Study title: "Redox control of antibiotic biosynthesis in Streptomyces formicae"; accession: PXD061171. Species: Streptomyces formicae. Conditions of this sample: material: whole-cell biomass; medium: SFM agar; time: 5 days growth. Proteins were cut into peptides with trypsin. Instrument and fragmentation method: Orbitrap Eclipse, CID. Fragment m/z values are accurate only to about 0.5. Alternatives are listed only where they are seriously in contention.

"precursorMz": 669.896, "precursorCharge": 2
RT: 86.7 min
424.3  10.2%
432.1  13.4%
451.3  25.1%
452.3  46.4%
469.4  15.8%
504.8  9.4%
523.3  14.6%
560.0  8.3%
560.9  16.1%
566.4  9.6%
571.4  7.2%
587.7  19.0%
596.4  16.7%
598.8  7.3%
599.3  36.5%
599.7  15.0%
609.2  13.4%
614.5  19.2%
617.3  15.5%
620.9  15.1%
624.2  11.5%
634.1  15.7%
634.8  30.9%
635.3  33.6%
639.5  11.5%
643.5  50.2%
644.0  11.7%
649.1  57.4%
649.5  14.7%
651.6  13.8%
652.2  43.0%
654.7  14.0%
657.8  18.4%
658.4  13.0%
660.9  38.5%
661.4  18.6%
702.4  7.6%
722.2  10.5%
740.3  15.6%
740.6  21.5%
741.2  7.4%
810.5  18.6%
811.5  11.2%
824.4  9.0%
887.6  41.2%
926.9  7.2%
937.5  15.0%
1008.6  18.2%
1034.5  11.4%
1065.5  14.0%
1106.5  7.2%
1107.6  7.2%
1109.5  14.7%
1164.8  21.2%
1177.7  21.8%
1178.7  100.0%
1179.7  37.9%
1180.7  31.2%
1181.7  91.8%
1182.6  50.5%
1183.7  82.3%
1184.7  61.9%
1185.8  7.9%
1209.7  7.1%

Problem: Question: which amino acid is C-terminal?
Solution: Arginine, symbol R.

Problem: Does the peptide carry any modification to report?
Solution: Yes: a TMTpro tag on the N-terminus.

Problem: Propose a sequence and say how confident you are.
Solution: {"[TMTpro]-FFPQLAGVR": "99%"}

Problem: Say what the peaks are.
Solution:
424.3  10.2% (a1)
432.1  13.4% (?)
451.3  25.1% (?)
452.3  46.4% (b1)
469.4  15.8% (?)
504.8  9.4% (?)
523.3  14.6% (?)
560.0  8.3% (?)
560.9  16.1% (?)
566.4  9.6% (?)
571.4  7.2% (a2)
587.7  19.0% (?)
596.4  16.7% (?)
598.8  7.3% (?)
599.3  36.5% (b2)
599.7  15.0% (?)
609.2  13.4% (?)
614.5  19.2% (?)
617.3  15.5% (?)
620.9  15.1% (?)
624.2  11.5% (?)
634.1  15.7% (?)
634.8  30.9% (?)
635.3  33.6% (?)
639.5  11.5% (?)
643.5  50.2% (y6)
644.0  11.7% (?)
649.1  57.4% (?)
649.5  14.7% (?)
651.6  13.8% (?)
652.2  43.0% (?)
654.7  14.0% (?)
657.8  18.4% (?)
658.4  13.0% (?)
660.9  38.5% (prec-H2O^2)
661.4  18.6% (?)
702.4  7.6% (?)
722.2  10.5% (?)
740.3  15.6% (?)
740.6  21.5% (y7)
741.2  7.4% (?)
810.5  18.6% (?)
811.5  11.2% (?)
824.4  9.0% (b4)
887.6  41.2% (y8)
926.9  7.2% (?)
937.5  15.0% (b5)
1008.6  18.2% (b6)
1034.5  11.4% (?)
1065.5  14.0% (b7)
1106.5  7.2% (?)
1107.6  7.2% (?)
1109.5  14.7% (?)
1164.8  21.2% (b8)
1177.7  21.8% (?)
1178.7  100.0% (?)
1179.7  37.9% (?)
1180.7  31.2% (?)
1181.7  91.8% (?)
1182.6  50.5% (?)
1183.7  82.3% (?)
1184.7  61.9% (?)
1185.8  7.9% (?)
1209.7  7.1% (?)

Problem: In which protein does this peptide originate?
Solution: FAD dependent oxidoreductase (KY5_3707, A0A291QB92), residues 348 to 356 (other genes whose proteins hold it: 1).

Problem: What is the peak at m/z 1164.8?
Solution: You are looking at b8 at m/z 1164.8, which corresponds to the first 8 residues (FFPQLAGV), charge 1+.